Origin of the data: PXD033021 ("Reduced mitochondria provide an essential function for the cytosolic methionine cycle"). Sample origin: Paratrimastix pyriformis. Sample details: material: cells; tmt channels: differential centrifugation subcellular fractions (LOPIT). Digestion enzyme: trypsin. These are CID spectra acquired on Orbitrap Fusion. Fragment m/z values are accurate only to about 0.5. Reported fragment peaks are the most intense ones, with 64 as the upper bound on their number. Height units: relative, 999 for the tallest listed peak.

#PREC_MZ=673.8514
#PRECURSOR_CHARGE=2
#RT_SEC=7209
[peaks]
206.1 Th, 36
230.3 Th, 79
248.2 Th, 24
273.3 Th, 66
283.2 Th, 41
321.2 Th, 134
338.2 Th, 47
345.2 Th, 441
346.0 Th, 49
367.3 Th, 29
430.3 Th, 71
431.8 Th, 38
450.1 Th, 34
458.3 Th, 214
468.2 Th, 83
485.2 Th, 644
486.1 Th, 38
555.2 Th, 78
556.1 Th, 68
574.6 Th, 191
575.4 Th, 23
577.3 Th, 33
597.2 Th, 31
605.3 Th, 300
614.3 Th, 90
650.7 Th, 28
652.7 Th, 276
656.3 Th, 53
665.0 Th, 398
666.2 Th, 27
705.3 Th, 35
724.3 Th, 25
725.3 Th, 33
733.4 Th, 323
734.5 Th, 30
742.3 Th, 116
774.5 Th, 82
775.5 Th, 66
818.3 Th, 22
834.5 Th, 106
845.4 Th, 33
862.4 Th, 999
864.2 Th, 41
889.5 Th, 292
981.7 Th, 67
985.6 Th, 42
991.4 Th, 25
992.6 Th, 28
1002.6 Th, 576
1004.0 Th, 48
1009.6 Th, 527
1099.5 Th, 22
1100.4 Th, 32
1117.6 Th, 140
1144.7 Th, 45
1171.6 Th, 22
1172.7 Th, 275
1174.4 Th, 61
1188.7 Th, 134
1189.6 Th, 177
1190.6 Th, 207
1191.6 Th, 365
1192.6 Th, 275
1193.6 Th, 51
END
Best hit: [TMT6plex]-DLFQEFYR [secure, 99%]
Modified residues: a TMT 6/10/11-plex tag on the N-terminus
Precursor mass error: +1.0 ppm
Peak identities:
- b5, 862.4
- y3, 485.2
- y7, 1002.6
- b6, 1009.6
- b1, 345.2
- precursor-H2O++, 665.0
- b4, 733.4
- b3, 605.3
- y6, 889.5
- b7, 1172.7
- b2, 458.3
- y2-NH3, 321.2
- y5, 742.3
- a5, 834.5
- y4, 614.3
- y3-NH3, 468.2
- a2, 430.3
- y2, 338.2
- a7, 1144.7
- y7-NH3, 985.6
- y3 isotope, 486.1
- a3, 577.3
- y5-NH3, 725.3
- b5-NH3, 845.4
- y4-NH3, 597.2
- b4 isotope, 734.5
- b6-NH3, 992.6
- b6-H2O, 991.4
- y5-H2O, 724.3